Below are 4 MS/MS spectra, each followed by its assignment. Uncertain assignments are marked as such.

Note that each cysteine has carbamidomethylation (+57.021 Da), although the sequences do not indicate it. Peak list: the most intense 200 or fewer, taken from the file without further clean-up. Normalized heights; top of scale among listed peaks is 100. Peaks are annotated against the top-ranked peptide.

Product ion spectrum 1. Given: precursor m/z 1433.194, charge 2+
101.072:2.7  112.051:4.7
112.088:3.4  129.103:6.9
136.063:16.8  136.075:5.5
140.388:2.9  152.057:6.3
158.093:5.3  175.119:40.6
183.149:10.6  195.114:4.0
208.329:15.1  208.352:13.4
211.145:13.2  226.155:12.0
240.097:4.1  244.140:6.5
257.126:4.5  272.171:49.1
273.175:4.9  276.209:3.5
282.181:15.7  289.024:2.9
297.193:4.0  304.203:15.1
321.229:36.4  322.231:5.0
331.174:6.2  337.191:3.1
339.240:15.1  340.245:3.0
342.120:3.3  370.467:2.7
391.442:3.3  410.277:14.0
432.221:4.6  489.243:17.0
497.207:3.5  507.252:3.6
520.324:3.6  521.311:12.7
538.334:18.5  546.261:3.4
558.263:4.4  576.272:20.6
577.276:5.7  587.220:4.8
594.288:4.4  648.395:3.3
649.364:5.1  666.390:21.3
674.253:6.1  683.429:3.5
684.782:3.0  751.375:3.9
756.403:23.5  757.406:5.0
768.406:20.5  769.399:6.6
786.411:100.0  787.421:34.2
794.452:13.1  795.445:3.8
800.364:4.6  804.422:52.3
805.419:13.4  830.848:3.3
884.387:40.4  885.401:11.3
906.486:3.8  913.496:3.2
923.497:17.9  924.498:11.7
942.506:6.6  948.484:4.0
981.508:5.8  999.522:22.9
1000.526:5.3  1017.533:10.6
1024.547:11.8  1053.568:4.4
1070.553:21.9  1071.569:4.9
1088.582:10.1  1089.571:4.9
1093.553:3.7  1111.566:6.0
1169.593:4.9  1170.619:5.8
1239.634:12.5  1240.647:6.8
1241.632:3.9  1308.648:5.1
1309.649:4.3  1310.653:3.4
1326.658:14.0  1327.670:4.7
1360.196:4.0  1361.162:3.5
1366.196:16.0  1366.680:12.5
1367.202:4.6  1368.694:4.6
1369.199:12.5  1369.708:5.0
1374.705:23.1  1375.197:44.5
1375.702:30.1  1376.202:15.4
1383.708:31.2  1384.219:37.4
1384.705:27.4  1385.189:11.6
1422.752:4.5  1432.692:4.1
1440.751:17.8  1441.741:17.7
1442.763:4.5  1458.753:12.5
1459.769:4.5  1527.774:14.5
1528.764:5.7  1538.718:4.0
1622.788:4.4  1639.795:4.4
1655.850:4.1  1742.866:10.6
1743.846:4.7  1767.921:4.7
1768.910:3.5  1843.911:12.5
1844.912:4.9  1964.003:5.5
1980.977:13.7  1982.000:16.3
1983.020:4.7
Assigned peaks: nothing assigned
Suggested sequence: unknown

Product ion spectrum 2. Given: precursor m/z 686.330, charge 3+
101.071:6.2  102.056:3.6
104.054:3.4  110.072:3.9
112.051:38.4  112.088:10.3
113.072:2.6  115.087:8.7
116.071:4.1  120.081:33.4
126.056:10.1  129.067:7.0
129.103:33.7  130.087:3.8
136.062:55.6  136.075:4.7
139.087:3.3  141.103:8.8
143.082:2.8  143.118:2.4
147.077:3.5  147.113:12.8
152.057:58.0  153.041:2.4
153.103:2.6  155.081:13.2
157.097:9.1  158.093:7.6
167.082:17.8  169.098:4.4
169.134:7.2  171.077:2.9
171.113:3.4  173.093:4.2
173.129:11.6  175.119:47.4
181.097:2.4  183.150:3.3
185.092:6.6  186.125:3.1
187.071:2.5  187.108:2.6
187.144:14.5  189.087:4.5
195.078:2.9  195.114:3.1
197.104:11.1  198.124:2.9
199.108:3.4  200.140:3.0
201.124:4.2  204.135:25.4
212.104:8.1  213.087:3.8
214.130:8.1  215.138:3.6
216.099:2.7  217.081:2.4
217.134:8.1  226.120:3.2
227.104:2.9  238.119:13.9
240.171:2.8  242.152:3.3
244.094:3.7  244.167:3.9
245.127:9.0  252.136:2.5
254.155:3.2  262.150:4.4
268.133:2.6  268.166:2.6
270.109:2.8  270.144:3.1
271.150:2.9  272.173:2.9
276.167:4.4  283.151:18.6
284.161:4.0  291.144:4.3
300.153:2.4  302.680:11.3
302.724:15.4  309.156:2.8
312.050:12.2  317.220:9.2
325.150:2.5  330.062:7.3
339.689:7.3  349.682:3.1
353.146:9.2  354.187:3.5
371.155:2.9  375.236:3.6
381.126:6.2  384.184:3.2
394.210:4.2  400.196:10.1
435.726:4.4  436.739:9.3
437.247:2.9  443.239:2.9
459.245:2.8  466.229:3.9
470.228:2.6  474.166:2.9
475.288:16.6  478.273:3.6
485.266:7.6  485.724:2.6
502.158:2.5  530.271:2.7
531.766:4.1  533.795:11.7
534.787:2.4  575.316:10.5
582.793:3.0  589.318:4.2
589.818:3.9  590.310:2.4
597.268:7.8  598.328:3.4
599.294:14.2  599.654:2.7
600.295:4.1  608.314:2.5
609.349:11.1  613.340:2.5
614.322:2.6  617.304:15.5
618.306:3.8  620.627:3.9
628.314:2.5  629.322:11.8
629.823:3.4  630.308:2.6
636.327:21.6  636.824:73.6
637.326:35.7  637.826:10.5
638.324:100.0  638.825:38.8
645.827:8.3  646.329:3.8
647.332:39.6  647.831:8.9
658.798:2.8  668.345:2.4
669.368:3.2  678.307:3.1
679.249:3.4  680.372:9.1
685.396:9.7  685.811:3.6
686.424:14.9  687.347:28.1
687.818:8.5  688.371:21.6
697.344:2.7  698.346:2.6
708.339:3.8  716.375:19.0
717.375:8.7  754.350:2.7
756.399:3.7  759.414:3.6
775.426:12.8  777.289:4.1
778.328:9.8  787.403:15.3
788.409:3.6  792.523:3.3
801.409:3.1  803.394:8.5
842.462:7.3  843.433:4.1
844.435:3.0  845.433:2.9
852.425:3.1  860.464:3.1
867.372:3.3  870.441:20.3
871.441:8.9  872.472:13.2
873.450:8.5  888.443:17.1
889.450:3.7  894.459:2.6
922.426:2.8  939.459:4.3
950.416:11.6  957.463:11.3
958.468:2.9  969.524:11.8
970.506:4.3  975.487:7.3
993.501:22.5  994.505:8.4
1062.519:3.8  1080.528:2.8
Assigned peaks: nothing assigned
Suggested sequence: not identified

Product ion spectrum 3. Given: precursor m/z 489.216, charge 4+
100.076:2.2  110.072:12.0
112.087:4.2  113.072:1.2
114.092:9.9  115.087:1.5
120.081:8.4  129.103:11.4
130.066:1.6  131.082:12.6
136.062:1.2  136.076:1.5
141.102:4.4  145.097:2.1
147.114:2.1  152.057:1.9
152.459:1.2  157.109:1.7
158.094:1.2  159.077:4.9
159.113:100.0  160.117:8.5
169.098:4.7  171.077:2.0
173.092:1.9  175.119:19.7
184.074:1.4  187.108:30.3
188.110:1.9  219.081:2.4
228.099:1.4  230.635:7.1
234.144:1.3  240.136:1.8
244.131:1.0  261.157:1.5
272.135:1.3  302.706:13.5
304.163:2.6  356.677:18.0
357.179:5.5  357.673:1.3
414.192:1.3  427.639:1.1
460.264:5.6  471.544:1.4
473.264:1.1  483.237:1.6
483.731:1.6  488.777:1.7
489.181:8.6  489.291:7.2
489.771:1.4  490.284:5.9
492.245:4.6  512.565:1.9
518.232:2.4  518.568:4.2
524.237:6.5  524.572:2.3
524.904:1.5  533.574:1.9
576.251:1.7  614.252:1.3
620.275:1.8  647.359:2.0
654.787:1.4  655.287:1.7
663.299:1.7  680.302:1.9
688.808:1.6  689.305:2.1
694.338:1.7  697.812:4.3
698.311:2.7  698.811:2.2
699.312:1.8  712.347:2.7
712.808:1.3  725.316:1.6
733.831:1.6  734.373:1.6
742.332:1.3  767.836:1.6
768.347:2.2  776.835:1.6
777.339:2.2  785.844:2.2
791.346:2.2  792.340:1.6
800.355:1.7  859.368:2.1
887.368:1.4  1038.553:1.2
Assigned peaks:
175.12: y1
304.16: y2
460.26: y3
230.64: y3^2
712.35: y5
356.68: y5^2
414.19: y6^2
492.25: y7^2
187.11: b2
157.11: y1-H2O
158.09: y1-NH3
694.34: y5-H2O
483.24: y7-H2O^2
483.73: y7-NH3^2
620.28: y10-NH3^2
663.30: y11-H3PO4^2
742.33: y13-H3PO4^2
785.84: y14-H3PO4^2
169.10: b2-H2O
159.11: a2
131.08: SA-CO internal
159.08: SA internal
272.14: DR internal
110.07: immonium H
112.09: immonium R-NH3
160.12: a2 13C
188.11: b2 13C
357.18: y5^2 13C
Suggested sequence: SVVSASS[Phospho]ASDRDHDRER
Conf.: medium, 65%
Alternative assignments: SVVSASSAS[Phospho]DRDHDRER (very low, 15%); SVVSAS[Phospho]SASDRDHDRER (very low, 10%)
The site of the modification is ambiguous.

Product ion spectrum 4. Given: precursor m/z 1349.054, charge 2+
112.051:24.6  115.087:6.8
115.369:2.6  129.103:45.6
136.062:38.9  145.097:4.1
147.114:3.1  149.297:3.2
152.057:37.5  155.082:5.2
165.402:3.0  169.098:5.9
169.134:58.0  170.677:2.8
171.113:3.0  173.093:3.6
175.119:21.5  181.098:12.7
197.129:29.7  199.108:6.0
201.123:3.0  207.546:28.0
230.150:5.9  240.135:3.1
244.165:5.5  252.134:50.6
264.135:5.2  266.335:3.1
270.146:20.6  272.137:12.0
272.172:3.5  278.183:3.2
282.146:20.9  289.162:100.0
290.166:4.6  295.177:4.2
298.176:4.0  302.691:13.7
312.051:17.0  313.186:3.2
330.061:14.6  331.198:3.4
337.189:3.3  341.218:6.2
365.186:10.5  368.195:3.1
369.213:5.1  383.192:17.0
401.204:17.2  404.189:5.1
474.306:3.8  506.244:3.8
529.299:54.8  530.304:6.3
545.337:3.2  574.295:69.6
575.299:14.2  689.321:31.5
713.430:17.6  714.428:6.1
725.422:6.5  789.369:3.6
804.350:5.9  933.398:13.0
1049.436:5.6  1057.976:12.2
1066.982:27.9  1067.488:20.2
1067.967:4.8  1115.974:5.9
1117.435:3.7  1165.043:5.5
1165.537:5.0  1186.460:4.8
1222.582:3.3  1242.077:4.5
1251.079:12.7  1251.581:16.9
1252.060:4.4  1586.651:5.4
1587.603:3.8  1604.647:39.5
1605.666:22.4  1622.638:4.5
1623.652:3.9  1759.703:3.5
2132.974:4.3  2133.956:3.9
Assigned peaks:
175.12: y1
289.16: y2
404.19: y3
574.30: y5
689.32: y6
804.35: y7
933.40: y8
173.09: b2
270.15: b3
369.21: b4
272.14: y2-NH3
1117.44: y10-H3PO4
155.08: b2-H2O
252.13: b3-H2O
145.10: a2
341.22: a4
298.18: TPV internal
290.17: y2 13C
575.30: y5 13C
Suggested sequence: ATPVPTTT[Phospho]KPASYSS[Phospho]DEDDGIDNR
Conf.: very low, 25%
Alternative assignments: ATPVPTTT[Phospho]KPASYS[Phospho]SDEDDGIDNR (very low, 15%); ATPVPTTT[Phospho]KPAS[Phospho]YSSDEDDGIDNR (very low, 10%); ATPVPT[Phospho]TTKPASYSS[Phospho]DEDDGIDNR (very low, 5%)
The site of the modification is ambiguous.

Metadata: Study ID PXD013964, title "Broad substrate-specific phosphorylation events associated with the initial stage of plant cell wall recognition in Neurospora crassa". Taxonomy: Neurospora crassa. Instrument for these spectra: Q Exactive.